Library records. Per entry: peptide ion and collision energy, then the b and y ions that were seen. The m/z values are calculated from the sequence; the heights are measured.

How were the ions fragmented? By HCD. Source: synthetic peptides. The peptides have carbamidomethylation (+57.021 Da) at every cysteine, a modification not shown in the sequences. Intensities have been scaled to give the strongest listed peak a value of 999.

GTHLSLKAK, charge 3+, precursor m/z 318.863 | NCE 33
<peaks>
147.113 <999> (y1+)
218.150 <919> (y2+)
296.135 <559> (b3+)
346.245 <519> (y3+)
546.361 <370> (y5+)
659.445 <170> (y6+)
496.251 <160> (b5+)
398.756 <150> (y7++)
409.219 <140> (b4+)
459.329 <140> (y4+)
159.076 <110> (b2+)
330.226 <60> (y6++)
173.626 <40> (y3++)
273.684 <40> (y5++)
230.168 <30> (y4++)
248.629 <20> (b5++)
369.219 <20> (b7++)
</peaks>

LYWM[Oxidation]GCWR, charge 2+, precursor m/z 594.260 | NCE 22
<peaks>
456.186 <999> (y6++)
911.365 <679> (y6+)
277.155 <300> (b2+)
578.250 <260> (y4+)
725.286 <260> (y5+)
537.718 <250> (y7++)
610.269 <110> (b4+)
463.234 <90> (b3+)
1074.428 <60> (y7+)
175.119 <50> (y1+)
361.198 <30> (y2+)
521.229 <30> (y3+)
1013.401 <20> (b7+)
</peaks>

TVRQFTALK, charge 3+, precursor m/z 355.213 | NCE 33
<peaks>
147.113 <999> (y1+)
260.197 <410> (y2+)
357.224 <310> (b3+)
485.283 <290> (b4+)
331.234 <270> (y3+)
432.282 <230> (y4+)
632.352 <200> (b5+)
201.123 <110> (b2+)
481.793 <90> (y8++)
367.203 <30> (b6++)
804.436 <30> (b7+)
179.116 <20> (b3++)
316.679 <20> (b5++)
579.350 <20> (y5+)
243.145 <10> (b4++)
</peaks>

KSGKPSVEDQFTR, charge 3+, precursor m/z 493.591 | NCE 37
<peaks>
1078.516 <999> (y9+)
551.294 <884> (y4+)
795.363 <749> (y6+)
666.321 <711> (y5+)
423.235 <423> (y3+)
175.119 <307> (y1+)
981.464 <307> (y8+)
539.762 <250> (y9++)
276.167 <231> (y2+)
894.432 <231> (y7+)
273.156 <154> (b3+)
401.251 <134> (b4+)
675.836 <77> (y12++)
603.809 <58> (y10++)
216.134 <38> (b2+)
464.740 <38> (b9++)
585.336 <38> (b6+)
684.404 <19> (b7+)
928.473 <19> (b9+)
</peaks>

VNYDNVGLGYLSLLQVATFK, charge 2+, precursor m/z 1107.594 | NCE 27
<peaks>
1509.868 <999> (y14+)
1339.762 <859> (y12+)
1006.593 <430> (y9+)
1119.677 <380> (y10+)
466.266 <340> (y4+)
214.119 <320> (b2+)
705.320 <310> (b6+)
606.252 <300> (b5+)
1452.846 <230> (y13+)
1282.741 <220> (y11+)
693.393 <210> (y6+)
806.477 <190> (y7+)
565.334 <170> (y5+)
395.229 <160> (y3+)
919.561 <150> (y8+)
492.209 <140> (b4+)
875.426 <70> (b8+)
1608.936 <70> (y15+)
147.113 <60> (y1+)
377.182 <40> (b3+)
</peaks>

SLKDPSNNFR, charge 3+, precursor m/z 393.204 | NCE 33
<peaks>
734.358 <999> (y6+)
444.245 <839> (b4+)
550.273 <829> (y4+)
175.119 <719> (y1+)
436.230 <709> (y3+)
322.187 <480> (y2+)
637.305 <270> (y5+)
201.123 <190> (b2+)
367.683 <190> (y6++)
849.385 <150> (y7+)
222.626 <80> (b4++)
329.218 <70> (b3+)
541.298 <70> (b5+)
628.330 <60> (b6+)
</peaks>

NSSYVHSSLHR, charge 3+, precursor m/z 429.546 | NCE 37
<peaks>
599.326 <999> (y5+)
368.696 <529> (y6++)
736.385 <519> (y6+)
175.119 <480> (y1+)
512.294 <290> (y4+)
312.178 <190> (y2+)
418.230 <130> (y7++)
425.262 <110> (y3+)
835.453 <90> (y7+)
202.082 <60> (b2+)
300.167 <40> (y5++)
156.593 <30> (y2++)
499.762 <30> (y8++)
256.651 <20> (y4++)
543.278 <20> (y9++)
</peaks>

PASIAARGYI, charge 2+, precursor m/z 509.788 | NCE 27
<peaks>
850.478 <999> (y8+)
650.362 <509> (y6+)
921.515 <480> (y9+)
169.097 <400> (b2+)
256.129 <210> (b3+)
763.446 <190> (y7+)
579.325 <160> (y5+)
444.240 <80> (b9++)
887.473 <60> (b9+)
132.102 <50> (y1+)
369.213 <50> (b4+)
440.250 <30> (b5+)
508.288 <30> (y4+)
334.198 <10> (b7++)
667.389 <10> (b7+)
724.410 <10> (b8+)
</peaks>

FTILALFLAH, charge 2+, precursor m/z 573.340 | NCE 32
<peaks>
156.077 <999> (y1+)
671.388 <220> (y6+)
227.114 <180> (y2+)
784.472 <170> (y7+)
249.123 <150> (b2+)
487.266 <110> (y4+)
600.350 <110> (y5+)
340.198 <100> (y3+)
897.556 <80> (y8+)
990.602 <40> (b9+)
362.207 <30> (b3+)
998.603 <20> (y9+)
</peaks>

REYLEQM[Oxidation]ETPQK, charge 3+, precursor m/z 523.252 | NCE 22
<peaks>
562.298 <999> (b4+)
691.341 <949> (b5+)
602.314 <699> (y5+)
372.224 <669> (y3+)
749.350 <629> (y6+)
439.208 <589> (y7++)
449.214 <569> (b3+)
483.721 <549> (b7++)
473.272 <420> (y4+)
819.400 <320> (b6+)
346.174 <310> (b5++)
375.179 <260> (y6++)
598.766 <240> (b9++)
147.113 <230> (y1+)
410.203 <220> (b6++)
877.408 <170> (y7+)
548.242 <140> (b8++)
503.729 <90> (y8++)
281.653 <80> (b4++)
711.322 <60> (b11++)
286.151 <50> (b2+)
1196.525 <50> (b9+)
275.171 <40> (y2+)
966.435 <30> (b7+)
1006.451 <30> (y8+)
560.271 <20> (y9++)
647.293 <20> (b10++)
1095.478 <20> (b8+)
186.616 <10> (y3++)
</peaks>

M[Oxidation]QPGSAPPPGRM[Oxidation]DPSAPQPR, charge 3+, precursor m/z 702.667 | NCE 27
<peaks>
915.949 <999> (y18++)
276.101 <430> (b2+)
759.878 <370> (y14++)
752.405 <150> (y7+)
795.396 <80> (y15++)
867.432 <60> (y8+)
588.245 <50> (b6+)
838.912 <40> (y16++)
430.175 <20> (b4+)
711.351 <20> (y13++)
373.154 <10> (b3+)
517.208 <10> (b5+)
677.798 <10> (b13++)
979.979 <10> (y19++)
</peaks>